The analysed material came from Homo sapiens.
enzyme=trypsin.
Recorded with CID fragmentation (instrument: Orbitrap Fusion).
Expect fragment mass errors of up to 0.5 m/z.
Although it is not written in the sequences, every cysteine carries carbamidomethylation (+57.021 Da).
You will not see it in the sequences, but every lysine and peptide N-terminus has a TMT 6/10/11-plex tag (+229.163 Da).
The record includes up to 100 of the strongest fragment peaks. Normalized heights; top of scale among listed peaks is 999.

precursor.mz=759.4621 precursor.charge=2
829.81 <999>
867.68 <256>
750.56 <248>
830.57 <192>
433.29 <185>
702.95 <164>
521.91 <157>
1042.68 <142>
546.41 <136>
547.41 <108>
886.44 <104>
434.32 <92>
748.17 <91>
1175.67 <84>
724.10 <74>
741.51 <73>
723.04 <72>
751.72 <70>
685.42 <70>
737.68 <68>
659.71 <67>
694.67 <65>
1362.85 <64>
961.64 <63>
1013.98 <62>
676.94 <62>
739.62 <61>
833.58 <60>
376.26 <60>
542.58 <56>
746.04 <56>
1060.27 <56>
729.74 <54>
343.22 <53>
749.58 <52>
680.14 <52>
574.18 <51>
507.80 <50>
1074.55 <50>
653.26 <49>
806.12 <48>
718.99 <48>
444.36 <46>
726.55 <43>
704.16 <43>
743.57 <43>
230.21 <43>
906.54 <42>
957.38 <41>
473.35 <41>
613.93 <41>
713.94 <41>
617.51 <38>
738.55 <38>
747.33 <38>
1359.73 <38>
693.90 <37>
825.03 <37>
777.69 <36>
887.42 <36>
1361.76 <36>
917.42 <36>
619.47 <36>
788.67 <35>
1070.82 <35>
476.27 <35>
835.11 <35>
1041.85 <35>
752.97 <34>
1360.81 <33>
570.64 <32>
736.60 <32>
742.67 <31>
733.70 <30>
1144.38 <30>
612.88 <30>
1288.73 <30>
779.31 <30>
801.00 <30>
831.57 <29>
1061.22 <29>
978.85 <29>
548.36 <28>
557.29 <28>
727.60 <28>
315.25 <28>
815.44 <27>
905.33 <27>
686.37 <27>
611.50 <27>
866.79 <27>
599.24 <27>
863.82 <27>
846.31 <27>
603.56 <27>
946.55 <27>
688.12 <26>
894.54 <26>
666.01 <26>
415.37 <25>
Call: LTLQKPSCL 90%
PTMs: only the fixed ones; Formula: C62[13C]8H122N14[15N]2O18S; Monoisotopic mass: 1516.9053 Da; Protein's organism: Homo sapiens; Observed mass: 1516.910 Da
Fragment ions: 315.25 is a1; 343.22 is b1; 444.36 is b2; 476.27 is y4; 521.91 is b5^2+; 557.29 is b3; 685.42 is b4; 686.37 is b4 13C; 750.56 is precursor-H2O^2+; 815.44 is y5-H2O; 833.58 is y5; 961.64 is y6; 1042.68 is b5; 1074.55 is y7; 1175.67 is y8